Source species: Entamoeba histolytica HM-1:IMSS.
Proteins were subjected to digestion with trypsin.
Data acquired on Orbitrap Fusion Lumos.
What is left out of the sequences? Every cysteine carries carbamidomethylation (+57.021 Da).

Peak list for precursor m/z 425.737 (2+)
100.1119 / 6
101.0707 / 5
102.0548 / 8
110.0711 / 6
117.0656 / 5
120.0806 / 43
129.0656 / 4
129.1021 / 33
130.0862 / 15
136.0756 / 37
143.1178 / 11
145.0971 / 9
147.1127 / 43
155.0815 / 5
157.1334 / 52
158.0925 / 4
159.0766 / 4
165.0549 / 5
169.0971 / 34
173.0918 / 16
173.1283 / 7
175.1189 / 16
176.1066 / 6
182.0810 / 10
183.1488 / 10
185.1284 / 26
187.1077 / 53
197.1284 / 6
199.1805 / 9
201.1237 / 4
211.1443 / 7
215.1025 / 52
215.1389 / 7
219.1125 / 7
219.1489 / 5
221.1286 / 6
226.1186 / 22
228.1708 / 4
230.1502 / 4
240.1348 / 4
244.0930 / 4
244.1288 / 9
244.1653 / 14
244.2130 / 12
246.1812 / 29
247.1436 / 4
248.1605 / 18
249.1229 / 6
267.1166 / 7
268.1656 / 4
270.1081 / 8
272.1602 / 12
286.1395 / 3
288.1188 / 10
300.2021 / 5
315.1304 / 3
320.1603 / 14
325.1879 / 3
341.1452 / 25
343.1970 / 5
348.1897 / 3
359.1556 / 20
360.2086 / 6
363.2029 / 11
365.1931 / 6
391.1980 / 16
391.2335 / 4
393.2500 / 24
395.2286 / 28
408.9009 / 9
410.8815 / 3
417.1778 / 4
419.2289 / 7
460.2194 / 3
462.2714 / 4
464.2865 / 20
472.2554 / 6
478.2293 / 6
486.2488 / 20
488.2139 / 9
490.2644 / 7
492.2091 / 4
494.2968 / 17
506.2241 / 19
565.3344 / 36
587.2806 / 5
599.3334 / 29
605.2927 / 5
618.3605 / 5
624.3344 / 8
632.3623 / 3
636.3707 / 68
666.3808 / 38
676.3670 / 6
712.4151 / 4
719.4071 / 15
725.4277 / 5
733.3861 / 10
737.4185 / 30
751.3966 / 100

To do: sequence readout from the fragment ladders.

Neutral mass 849.459 Da (precursor m/z 425.737, 2+).

Starting from water plus a proton (19.018), the y series reads from the C-terminus:
y1 147.1127: +128.0949 = K
y2 246.1812: +99.0685 = V
y3 393.2500: +147.0688 = F
y4 464.2865: +71.0365 = A
y5 565.3344: +101.0479 = T
y6 636.3707: +71.0363 = A
y7 751.3966: +115.0259 = D
Delta (MH+ - last y): 99.07 = V

b series, N-terminal residue first, counted from a proton (1.007):
b2 215.1025: +214.0952 = a gap that fits D + V (order open)
b3 286.1395: +71.0370 = A
b ion 605.2927: +319.1532 = a gap that fits R + Y (order open)
MH+ less water exceeds the last b ion by 227.16, corresponding to a gap that fits K + V (order open)

We match the spectrum to VDATAFVK, calculated mass 849.460 Da.

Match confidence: 0.99
Assignments: 120.08 [immonium F], 129.10 [y1-H2O], 130.09 [y1-NH3], 147.11 [y1], 187.11 [a2], 215.10 [b2], 226.12 [internal ATA-H2O], 228.17 [y2-H2O], 244.13 [internal ATA], 246.18 [y2], 270.11 [internal DAT-H2O], 286.14 [b3], 288.12 [internal DAT], 320.16 [internal TAF], 359.16 [internal DATA], 391.20 [internal ATAF], 393.25 [y3], 419.23 [internal TAFV], 464.29 [y4], 565.33 [y5], 587.28 [b6-H2O], 605.29 [b6], 618.36 [y6-H2O], 636.37 [y6], 733.39 [y7-H2O], 751.40 [y7]
Looks chimeric with: LATAVFTK [z=2] - 185.13 [b2], 248.16 [y2], 395.23 [y3], 494.30 [y4], 666.38 [y6], 737.42 [y7]